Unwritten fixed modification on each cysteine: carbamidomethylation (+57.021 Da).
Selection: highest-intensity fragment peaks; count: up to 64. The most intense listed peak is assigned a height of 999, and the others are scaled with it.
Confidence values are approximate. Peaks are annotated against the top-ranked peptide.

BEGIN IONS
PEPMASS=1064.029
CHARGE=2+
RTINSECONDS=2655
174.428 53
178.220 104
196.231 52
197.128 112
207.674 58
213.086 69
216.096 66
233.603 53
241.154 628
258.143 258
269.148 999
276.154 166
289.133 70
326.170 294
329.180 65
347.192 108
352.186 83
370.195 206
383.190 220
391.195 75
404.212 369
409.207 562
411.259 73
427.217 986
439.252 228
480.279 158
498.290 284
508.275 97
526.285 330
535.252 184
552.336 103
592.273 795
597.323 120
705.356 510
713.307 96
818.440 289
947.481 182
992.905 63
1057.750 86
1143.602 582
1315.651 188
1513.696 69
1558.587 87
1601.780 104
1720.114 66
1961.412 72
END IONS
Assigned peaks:
276.154: y2
347.192: y3
404.212: y4
535.252: y5
592.273: y6
705.356: y7
818.440: y8
947.481: y9
1143.602: y11
1315.651: y13
1601.780: y16
269.148: b2
370.195: b3
427.217: b4
526.285: b5
597.323: b6
258.143: y2-18
329.180: y3-18
352.186: b3-18
409.207: b4-18
508.275: b5-18
241.154: a2
498.290: a5
197.128: internal-PV
213.086: internal-DP
216.096: internal-NT
326.170: internal-PVE
439.252: internal-PVEI
552.336: internal-PVEII
Call: [+26.0157]-IETGVANTGDPVEIIGMGAEK
Chance of being right: 90%
Calculated mass: 2126.0565 Da
Matched intensity: 86%
Bonds covered: 15 of 20
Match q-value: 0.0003
Source protein: Elongation factor Tu (tuf, A5FIJ9)
Organism: Flavobacterium johnsoniae
Neutral mass: 2126.043 Da
Residues the ladder does not order: I1-E2, N7-T8, G9-D10, P11-V12, E20-K21

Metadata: This one is from Flavobacterium johnsoniae UW101. Cells fractionated into membrane, soluble and culture fluid; SDS-PAGE, 12 gel bands excised, in-gel trypsin digestion; label-free LC-MS/MS on Orbitrap Fusion Lumos. Enzyme: trypsin. Data were collected on Orbitrap Fusion Lumos.